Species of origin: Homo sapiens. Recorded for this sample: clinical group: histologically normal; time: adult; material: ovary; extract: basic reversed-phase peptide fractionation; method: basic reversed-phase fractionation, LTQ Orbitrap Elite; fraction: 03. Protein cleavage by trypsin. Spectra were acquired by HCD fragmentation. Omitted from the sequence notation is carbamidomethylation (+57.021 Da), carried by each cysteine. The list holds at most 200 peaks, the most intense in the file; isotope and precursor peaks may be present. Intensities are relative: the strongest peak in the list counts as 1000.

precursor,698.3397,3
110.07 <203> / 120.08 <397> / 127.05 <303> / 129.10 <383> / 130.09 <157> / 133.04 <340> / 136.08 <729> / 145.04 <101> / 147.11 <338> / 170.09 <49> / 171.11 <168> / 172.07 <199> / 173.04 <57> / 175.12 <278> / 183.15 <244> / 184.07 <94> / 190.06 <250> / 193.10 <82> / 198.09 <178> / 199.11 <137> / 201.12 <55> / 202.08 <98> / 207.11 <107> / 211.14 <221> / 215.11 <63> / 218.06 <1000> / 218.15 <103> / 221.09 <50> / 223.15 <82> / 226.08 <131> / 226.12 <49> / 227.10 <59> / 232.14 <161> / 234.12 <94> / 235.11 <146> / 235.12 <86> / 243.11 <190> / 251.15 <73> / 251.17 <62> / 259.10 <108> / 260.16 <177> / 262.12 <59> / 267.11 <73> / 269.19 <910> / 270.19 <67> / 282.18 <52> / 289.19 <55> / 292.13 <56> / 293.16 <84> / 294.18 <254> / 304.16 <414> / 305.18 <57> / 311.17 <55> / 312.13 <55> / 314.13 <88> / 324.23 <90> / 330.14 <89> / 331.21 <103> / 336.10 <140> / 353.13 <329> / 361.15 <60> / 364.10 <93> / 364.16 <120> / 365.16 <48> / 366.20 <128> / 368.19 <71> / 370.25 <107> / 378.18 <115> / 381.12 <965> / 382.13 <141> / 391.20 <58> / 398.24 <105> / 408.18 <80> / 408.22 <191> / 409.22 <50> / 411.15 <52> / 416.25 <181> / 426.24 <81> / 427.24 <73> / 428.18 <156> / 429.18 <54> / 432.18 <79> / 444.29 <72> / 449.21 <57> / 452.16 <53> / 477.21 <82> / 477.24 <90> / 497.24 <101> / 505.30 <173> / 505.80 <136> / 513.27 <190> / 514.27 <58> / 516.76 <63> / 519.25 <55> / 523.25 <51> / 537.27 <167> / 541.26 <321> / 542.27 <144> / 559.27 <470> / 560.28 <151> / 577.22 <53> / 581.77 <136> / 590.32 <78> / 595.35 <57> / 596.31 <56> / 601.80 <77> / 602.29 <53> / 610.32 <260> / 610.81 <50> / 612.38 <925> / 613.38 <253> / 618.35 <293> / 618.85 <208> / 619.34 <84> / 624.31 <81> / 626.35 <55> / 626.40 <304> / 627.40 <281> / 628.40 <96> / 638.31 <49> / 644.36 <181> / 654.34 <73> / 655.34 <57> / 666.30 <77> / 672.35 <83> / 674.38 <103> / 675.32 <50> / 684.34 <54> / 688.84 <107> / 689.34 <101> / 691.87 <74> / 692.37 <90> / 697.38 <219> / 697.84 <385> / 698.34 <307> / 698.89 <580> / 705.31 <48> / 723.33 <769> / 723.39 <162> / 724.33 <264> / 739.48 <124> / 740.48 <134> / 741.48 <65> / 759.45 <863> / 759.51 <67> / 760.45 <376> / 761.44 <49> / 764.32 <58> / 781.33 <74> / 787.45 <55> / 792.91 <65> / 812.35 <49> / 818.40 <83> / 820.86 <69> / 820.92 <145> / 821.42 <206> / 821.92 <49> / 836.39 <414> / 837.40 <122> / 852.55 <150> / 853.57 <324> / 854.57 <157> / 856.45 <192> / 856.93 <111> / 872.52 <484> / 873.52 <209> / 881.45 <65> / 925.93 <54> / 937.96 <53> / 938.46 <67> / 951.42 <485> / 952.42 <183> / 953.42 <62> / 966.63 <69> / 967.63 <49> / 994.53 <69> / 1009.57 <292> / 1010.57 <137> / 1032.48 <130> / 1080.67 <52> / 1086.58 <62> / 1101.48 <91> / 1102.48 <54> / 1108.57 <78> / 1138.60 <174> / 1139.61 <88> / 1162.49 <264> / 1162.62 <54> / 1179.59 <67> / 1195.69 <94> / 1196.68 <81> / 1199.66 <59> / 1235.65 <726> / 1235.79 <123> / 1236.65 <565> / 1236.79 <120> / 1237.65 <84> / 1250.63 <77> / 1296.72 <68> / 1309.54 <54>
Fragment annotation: 175.12 [y1 +R]; 232.14 [y2 +G]; 331.21 [y3 +V]; 444.29 [y4 +L]; 612.38 [y6 +PA]; 759.45 [y7 +F]; 505.30 [y9++ +HI]; 618.35 [y11++ +PE]; 856.45 [y16++]; 218.06 [b2 +CG]; 381.12 [b3 +Y]; 452.16 [b4 +A]; 215.11 [y2-NH3]; 133.04 [a1]; 190.06 [a2]; 353.13 [a3]; 259.10 [internal-GSN]; 282.18 [internal-PAL]; 292.13 [internal-GYA]; 330.14 [internal-AGSN]; 364.16 [internal-PEH]; 477.24 [internal-PEHI]; 110.07 [Imm-H]; 120.08 [Imm-F]; 136.08 [Imm-Y]; 365.16 [internal-PEH isotope]; 382.13 [b3 isotope]; 505.80 [y9++ isotope]; 613.38 [y6 isotope]; 618.85 [y11++ isotope]; 760.45 [y7 isotope]
ID: CGYAGSNFPEHIFPALVGR isolated at M+1
Assignment confidence: probable
Lower-ranked matches: CGYAGSN(deam)FPEHIFPALVGR, outside chance
Either deamidation, or the instrument picked a heavier isotope.
Modified residues: only the fixed ones | Formula: C95H138N26O26S | Monoisotopic mass: 2090.9996 Da | Share of listed intensity explained: 28% | Bond coverage: 11 of 18 | Organism: Homo sapiens | Residues the ladder does not order: C1-G2, G5-F8, P9-E10, H11-I12, P14-A15